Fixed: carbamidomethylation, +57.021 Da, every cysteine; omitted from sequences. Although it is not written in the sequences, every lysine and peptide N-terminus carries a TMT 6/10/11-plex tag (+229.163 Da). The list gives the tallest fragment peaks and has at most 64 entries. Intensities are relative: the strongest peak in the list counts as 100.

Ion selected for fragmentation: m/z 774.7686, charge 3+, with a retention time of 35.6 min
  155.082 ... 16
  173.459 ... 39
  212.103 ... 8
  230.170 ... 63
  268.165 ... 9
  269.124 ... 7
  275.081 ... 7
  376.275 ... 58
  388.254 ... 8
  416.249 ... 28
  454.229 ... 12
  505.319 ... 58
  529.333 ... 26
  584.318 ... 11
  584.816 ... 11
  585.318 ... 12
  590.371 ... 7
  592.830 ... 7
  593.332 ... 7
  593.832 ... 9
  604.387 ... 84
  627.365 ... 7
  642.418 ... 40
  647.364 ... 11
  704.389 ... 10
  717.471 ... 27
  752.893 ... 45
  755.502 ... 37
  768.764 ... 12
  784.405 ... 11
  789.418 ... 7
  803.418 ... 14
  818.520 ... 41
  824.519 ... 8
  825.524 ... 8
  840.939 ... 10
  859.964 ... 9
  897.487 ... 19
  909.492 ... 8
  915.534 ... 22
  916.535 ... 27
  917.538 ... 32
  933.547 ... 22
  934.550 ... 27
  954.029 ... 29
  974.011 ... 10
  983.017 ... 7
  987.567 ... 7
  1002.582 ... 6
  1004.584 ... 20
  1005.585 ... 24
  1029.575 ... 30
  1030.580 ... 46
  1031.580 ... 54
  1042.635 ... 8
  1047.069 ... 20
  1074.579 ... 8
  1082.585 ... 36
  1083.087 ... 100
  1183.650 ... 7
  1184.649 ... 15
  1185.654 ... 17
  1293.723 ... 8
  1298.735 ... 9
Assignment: none found

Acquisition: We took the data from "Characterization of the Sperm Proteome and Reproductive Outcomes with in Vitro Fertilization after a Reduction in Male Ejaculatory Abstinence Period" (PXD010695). Sampled organism(s): Homo sapiens. The proteins underwent trypsin digestion. Run on Orbitrap Fusion, fragmented with HCD.